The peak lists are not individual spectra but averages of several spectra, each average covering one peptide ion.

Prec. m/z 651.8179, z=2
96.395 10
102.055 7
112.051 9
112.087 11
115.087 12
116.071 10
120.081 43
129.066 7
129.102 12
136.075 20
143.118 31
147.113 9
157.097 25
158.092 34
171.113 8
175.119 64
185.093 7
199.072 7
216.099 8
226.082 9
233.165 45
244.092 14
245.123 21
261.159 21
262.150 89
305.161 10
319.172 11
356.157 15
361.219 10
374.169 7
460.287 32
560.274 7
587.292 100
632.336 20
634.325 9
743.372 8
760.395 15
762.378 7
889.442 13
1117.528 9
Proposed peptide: GLNEEQGN[+0.9840]VVSR, 99%
PTMs: deamidation on N8
Elemental formula: C52H87N17O22
Bonds covered: 8 of 11
Residues the ladder does not order: G1-L2, N3-E4, G7-N8
Peak annotations:
- 175.119: y1
- 262.150: y2
- 361.219: y3
- 460.287: y4
- 632.336: y6
- 760.395: y7
- 889.442: y8
- 171.113: b2
- 158.092: y1-NH3
- 245.123: y2-NH3
- 743.372: y7-NH3
- 143.118: a2
- 216.099: int NE-CO
- 226.082: int NE-H2O
- 244.092: int NE
- 102.055: imm. E
- 112.087: imm. R-NH3

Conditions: The sample under study is from Escherichia coli. Fragmentation by HCD.